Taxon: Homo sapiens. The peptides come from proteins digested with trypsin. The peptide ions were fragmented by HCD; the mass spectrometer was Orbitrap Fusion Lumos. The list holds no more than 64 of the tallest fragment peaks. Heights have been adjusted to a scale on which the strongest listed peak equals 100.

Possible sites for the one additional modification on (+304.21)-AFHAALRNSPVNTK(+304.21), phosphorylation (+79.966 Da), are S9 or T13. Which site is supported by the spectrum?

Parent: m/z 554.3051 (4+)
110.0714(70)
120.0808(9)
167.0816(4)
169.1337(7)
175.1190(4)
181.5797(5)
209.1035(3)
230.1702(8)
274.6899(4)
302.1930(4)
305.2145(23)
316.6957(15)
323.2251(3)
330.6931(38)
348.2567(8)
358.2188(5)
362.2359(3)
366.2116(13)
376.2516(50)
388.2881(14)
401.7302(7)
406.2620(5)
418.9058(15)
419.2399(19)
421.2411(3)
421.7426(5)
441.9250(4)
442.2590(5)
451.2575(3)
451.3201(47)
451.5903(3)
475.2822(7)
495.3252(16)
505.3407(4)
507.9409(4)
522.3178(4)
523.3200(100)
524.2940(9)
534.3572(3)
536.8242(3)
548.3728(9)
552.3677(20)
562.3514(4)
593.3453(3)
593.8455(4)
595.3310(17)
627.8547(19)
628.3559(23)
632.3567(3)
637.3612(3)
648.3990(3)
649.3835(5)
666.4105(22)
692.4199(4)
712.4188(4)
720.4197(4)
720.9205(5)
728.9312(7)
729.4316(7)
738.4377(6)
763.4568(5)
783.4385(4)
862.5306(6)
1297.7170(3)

Result: site S9, (+304.21)-AFHAALRNS(+79.97)PVNTK(+304.21). Placement on S9 fits y2+ at 552.3677, y3+ at 666.4105 and y5+ at 862.5306; placement on T13 does not.

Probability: 99%
Ion assignments:
523.3200 → b2+
110.0714 → H immonium
376.2516 → b1+
451.3201 → y1+
330.6931 → b3++
305.2145 → intact tag
628.3559 → b9-H3PO4++ isotope
666.4105 → y3+
552.3677 → y2+
627.8547 → b9-H3PO4++
495.3252 → a2+
366.2116 → b4++
120.0808 → F immonium
348.2567 → a1+
729.4316 → y11-H3PO4++ isotope
401.7302 → b5++
728.9312 → y11-H3PO4++
862.5306 → y5+
649.3835 → y3-NH3+
593.8455 → b8++ isotope
593.3453 → b8++
648.3990 → y3-H2O+
209.1035 → int. HA
534.3572 → y2-H2O+